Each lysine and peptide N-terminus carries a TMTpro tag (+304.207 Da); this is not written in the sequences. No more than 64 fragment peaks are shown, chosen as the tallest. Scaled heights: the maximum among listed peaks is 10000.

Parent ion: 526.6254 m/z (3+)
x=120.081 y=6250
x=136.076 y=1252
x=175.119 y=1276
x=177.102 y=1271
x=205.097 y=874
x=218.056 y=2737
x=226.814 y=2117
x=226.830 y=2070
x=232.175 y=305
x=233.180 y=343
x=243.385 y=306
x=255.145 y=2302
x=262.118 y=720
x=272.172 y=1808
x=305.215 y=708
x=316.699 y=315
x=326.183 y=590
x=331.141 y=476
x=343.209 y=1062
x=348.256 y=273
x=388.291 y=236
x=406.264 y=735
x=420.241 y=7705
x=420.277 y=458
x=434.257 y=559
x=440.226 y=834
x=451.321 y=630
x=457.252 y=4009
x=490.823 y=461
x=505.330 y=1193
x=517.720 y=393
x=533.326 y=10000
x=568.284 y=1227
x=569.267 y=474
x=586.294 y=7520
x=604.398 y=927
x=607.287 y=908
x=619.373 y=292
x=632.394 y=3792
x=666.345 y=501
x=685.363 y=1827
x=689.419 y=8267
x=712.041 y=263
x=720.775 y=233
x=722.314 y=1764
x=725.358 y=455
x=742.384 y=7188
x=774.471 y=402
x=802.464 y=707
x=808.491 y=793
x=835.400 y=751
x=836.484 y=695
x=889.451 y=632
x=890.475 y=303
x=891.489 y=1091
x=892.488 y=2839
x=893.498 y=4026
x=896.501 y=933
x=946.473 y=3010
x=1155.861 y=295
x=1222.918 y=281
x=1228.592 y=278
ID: DLVGFGVENAPR
Certainty: near certain
Formula: C64[13C]7H113N17[15N]2O21
Precursor mass error: +0.6 ppm
Intensity explained: 76%
Backbone bonds with an ion: 11 of 11
Precursor neutral mass: 1576.854 Da
Residues the ladder does not order: none
Fragment matches: 175.119 [y1]; 272.172 [y2]; 343.209 [y3]; 457.252 [y4]; 586.294 [y5]; 685.363 [y6]; 742.384 [y7]; 889.451 [y8]; 946.473 [y9]; 420.241 [b1]; 533.326 [b2]; 632.394 [b3]; 689.419 [b4]; 836.484 [b5]; 893.498 [b6]; 255.145 [y2-17]; 326.183 [y3-17]; 440.226 [y4-17]; 568.284 [y5-18]; 569.267 [y5-17]; 725.358 [y7-17]; 505.330 [a2]; 604.398 [a3]; 808.491 [a5]; 177.102 [int(GF-28)]; 205.097 [int(GF)]; 262.118 [int(GFG)]; 120.081 [immonium F]; 305.215 [whole tag]

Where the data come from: The proteins were cleaved with trypsin. Which instrument? Orbitrap Fusion Lumos.